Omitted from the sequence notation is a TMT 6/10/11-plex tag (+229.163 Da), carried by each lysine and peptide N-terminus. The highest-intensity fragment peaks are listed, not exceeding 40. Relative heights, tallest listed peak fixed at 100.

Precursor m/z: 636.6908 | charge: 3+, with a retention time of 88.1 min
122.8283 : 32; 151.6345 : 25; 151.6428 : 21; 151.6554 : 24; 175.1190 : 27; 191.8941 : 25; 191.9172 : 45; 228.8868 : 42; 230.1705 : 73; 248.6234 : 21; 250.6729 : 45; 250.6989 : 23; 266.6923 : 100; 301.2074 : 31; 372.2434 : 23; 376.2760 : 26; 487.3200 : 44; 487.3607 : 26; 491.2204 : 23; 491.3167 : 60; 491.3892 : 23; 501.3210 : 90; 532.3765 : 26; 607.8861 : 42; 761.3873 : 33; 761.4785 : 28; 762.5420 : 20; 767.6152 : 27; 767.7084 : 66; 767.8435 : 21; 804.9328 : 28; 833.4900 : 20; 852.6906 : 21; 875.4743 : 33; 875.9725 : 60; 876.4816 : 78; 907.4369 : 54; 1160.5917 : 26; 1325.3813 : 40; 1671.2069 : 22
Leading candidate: AAFGSEDLQLDKR - highly likely, 90%
Mods: only the fixed ones
Precursor mass error: -0.7 ppm
Intensity explained: 32%
Bond coverage: 5 of 12
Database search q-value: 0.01
Neutral mass: 1907.051 Da
Residues the ladder does not order: F3-D7, L8-D11
Fragment assignments: 175.1190 (y1), 230.1705 (tag ion), 266.6923 (y2²⁺), 301.2074 (b1), 372.2434 (b2), 491.3167 (a3), 501.3210 (y6²⁺), 532.3765 (y2), 907.4369 (b7)

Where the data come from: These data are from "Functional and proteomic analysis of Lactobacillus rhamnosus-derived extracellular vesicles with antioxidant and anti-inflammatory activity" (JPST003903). The analysed material came from Lacticaseibacillus rhamnosus. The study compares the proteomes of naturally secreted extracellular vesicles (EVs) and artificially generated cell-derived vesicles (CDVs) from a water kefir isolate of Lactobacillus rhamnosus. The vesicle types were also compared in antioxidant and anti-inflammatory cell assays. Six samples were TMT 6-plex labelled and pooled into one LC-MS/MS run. Conditions of this sample: strain: BS-Pro-8 (KCTC 15876BP); material: bacterial vesicles (extracellular vesicles and cell-derived vesicles, pooled); method: TMT 6-plex, nano-LC C18, Orbitrap Exploris 480; tmt channels: extracellular vesicles and cell-derived vesicles. The proteins underwent trypsin digestion. Peptides were fragmented with HCD.